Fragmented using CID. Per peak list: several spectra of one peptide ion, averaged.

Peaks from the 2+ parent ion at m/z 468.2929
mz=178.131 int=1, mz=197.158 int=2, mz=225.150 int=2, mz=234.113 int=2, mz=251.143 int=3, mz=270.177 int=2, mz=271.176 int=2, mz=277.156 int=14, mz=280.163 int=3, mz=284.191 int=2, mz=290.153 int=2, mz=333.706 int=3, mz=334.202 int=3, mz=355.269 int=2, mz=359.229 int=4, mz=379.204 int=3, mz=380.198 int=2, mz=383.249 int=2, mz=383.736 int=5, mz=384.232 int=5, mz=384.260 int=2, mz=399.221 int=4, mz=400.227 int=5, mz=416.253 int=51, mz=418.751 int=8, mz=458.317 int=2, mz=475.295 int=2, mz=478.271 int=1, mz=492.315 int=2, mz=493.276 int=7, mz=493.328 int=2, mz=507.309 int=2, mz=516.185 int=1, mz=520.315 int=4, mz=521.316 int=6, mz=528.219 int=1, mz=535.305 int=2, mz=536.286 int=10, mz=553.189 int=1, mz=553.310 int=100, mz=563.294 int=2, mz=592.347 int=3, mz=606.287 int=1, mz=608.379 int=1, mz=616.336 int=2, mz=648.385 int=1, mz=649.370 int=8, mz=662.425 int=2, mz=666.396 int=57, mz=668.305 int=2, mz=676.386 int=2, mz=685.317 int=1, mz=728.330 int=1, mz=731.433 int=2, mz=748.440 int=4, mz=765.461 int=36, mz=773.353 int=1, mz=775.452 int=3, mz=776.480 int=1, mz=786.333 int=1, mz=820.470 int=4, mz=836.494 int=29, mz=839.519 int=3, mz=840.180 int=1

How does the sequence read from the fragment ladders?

Charge 2+ and m/z 468.2929 put the neutral mass of the precursor at 934.571 Da.

y ladder as read from the C-terminus, with water plus a proton (19.018) as the base:
y 359.229: +340.211 = unidentified residues
y 416.253: +57.024 = G
y 553.310: +137.057 = H
y 666.396: +113.086 = L/I
y 765.461: +99.065 = V
y 836.494: +71.033 = A
From the last y ion up to MH+: 99.08 = V

The b series goes from the N-terminus, and its starting value is a proton (1.007):
b 270.177: +269.170 = a gap, perhaps L/I + R
b 520.315: +250.138 = a gap, perhaps H + L/I

So far the sequence reads VAVLHG[340.211], with masses in place of the unread parts. Each L may be isoleucine.

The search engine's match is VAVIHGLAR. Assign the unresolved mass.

LAR weighs 340.222, for the gap of 340.211.
The whole peptide comes to 934.571 Da, against 934.571 measured.

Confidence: 0.99
Explained peaks:
359.229: y3 +LAR
416.253: y4 +G
553.310: y5 +H
277.156: y5²⁺
666.396: y6 +I
765.461: y7 +V
836.494: y8 +A
418.751: y8²⁺
270.177: b3 +VAV
520.315: b5 +IH
536.286: y5-NH3
649.370: y6-NH3
748.440: y7-NH3
280.163: b6-H2O²⁺
492.315: a5
251.143: int IH
284.191: int AVI
379.204: int HGLA